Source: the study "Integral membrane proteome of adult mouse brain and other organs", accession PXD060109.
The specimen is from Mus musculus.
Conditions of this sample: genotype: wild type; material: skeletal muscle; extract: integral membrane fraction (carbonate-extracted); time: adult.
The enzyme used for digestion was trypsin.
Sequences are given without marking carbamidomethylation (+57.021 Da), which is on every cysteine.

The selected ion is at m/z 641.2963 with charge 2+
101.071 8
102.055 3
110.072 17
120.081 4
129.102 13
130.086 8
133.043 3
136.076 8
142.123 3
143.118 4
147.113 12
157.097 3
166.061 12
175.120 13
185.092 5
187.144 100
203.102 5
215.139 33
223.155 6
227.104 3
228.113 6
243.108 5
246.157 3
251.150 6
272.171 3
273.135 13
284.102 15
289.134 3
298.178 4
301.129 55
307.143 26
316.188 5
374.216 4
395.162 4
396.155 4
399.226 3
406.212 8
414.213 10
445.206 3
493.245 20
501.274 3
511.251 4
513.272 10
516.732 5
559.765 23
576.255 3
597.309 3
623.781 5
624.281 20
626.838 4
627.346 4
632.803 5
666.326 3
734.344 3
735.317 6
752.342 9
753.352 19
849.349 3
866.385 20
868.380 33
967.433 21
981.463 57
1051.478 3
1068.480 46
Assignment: YHLDSYEQAR [99%]
Elemental formula: C56H80N16O19
Calculated monoisotopic mass: 1280.5786 Da
Error: -0.4 ppm
Backbone bonds with an ion: 8 of 9
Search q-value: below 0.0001
Source protein: ATP-binding cassette sub-family C member 9 (Abcc9, P70170)
Protein positions: 648-657
Organism: Mus musculus
Neutral mass: 1280.578 Da
Stretches of unproven order: Y6-E7
Peak annotations: 175.12 [y1]; 246.16 [y2]; 374.22 [y3]; 666.33 [y5]; 753.35 [y6]; 868.38 [y7]; 981.46 [y8]; 559.77 [y9^2]; 301.13 [b2]; 414.21 [b3]; 273.14 [a2]; 101.07 [imm(Q)]; 102.06 [imm(E)]; 110.07 [imm(H)]; 136.08 [imm(Y)]